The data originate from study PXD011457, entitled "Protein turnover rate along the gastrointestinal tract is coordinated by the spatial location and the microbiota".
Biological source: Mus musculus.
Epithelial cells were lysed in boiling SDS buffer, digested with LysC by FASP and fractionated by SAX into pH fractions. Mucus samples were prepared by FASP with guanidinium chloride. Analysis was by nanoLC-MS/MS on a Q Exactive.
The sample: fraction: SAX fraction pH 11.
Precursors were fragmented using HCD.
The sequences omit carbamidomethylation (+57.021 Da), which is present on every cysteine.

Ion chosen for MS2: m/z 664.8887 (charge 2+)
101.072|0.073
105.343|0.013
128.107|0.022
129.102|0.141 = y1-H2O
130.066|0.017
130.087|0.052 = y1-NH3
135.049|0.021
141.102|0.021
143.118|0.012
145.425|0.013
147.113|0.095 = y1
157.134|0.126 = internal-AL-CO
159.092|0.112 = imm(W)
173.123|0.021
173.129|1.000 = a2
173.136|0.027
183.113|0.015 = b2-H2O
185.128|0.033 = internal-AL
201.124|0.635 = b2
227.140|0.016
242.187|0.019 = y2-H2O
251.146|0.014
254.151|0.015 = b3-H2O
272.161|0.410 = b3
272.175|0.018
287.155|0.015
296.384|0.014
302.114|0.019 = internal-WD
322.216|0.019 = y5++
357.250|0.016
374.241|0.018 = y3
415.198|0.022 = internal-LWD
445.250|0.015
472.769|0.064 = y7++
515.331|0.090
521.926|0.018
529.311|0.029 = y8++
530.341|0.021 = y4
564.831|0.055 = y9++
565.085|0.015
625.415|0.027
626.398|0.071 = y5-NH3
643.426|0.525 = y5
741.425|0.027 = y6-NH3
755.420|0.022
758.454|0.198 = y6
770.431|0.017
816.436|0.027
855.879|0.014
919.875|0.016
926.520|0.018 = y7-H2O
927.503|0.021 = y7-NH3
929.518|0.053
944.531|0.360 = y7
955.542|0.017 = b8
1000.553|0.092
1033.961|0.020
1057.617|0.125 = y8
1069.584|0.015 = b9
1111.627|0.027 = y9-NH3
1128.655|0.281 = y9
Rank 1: TVALWDLRNLK 0.99
Modified residues: none; Chemical formula: C61H101N17O16; Monoisotopic mass: 1327.7612 Da; Mass error: +1.2 ppm; Matched intensity: 86%; Cleavages seen: 9 of 10; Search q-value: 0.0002